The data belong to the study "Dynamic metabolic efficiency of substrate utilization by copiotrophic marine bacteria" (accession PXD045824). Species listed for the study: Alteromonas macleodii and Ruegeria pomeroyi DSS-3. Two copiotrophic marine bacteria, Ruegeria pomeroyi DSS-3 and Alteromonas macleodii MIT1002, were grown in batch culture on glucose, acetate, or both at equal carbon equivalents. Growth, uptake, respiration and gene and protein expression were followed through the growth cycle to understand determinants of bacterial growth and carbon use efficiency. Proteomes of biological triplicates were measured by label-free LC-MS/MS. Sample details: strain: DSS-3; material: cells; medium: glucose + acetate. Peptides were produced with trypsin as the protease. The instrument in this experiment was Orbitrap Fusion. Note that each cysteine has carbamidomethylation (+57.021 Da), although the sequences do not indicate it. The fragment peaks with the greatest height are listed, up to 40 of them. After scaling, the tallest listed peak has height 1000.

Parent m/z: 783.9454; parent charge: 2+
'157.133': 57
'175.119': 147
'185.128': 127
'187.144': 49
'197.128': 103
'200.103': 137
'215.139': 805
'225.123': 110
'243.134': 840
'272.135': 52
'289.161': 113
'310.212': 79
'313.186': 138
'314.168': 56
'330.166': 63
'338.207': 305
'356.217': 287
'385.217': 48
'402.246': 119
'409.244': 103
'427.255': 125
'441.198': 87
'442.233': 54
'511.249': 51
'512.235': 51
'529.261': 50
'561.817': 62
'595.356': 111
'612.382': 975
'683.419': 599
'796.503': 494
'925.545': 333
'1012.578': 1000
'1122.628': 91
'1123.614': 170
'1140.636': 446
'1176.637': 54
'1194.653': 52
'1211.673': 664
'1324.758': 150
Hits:
  EIIAQSELAPILNR: confident
Modifications: none; Monoisotopic mass: 1565.8777 Da; Intensity explained: 94%; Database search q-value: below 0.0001; Protein match: Protein HflK (SPO1329, Q5LTT3); Protein's organism: Ruegeria pomeroyi; Neutral mass: 1565.876 Da; Stretches of unproven order: E1-I2, P10-I11
Peak annotations:
* 175.119 = y1
* 289.161 = y2
* 402.246 = y3
* 612.382 = y5
* 683.419 = y6
* 796.503 = y7
* 925.545 = y8
* 1012.578 = y9
* 1140.636 = y10
* 1211.673 = y11
* 1324.758 = y12
* 243.134 = b2
* 356.217 = b3
* 427.255 = b4
* 272.135 = y2-NH3
* 385.217 = y3-NH3
* 595.356 = y5-NH3
* 1122.628 = y10-H2O
* 1123.614 = y10-NH3
* 561.817 = y10-H2O++
* 1194.653 = y11-NH3
* 225.123 = b2-H2O
* 338.207 = b3-H2O
* 409.244 = b4-H2O
* 215.139 = a2
* 157.133 = internal IA-CO
* 185.128 = internal IA
* 200.103 = internal AQ
* 313.186 = internal IAQ
* 314.168 = internal ELA
* 330.166 = internal SEL